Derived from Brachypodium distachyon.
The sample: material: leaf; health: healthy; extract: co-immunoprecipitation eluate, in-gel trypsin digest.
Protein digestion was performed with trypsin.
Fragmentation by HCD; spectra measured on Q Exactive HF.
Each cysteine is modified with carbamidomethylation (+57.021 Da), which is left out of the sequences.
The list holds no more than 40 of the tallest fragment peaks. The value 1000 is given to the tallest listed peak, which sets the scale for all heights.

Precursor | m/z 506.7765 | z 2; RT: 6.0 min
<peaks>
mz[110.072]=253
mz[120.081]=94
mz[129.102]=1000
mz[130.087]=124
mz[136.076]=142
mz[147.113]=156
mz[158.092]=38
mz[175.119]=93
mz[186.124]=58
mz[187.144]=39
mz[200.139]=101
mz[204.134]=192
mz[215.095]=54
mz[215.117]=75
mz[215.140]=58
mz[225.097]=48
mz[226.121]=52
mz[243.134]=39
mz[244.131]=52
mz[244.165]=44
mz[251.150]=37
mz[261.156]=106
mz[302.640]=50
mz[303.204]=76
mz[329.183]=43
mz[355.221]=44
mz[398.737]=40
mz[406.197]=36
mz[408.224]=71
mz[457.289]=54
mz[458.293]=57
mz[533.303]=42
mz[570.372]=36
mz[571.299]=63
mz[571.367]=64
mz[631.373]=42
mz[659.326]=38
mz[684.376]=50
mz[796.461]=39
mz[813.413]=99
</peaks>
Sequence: AKELYFNK
P(correct): 99%
Calculated mass: 1011.5389 Da
Precursor error: -0.5 ppm
Explained intensity: 55%
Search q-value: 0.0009
Precursor neutral mass: 1011.538 Da
Termini: one end was not made by the enzyme
Order taken from the database: A1-K2, L4-Y5
Ion assignments: 147.113 [y1] | 261.156 [y2] | 408.224 [y3] | 684.376 [y5] | 813.413 [y6] | 200.139 [b2] | 329.183 [b3] | 129.102 [y1-H2O] | 130.087 [y1-NH3] | 244.131 [y2-NH3] | 406.197 [ELY internal] | 120.081 [F immonium] | 136.076 [Y immonium]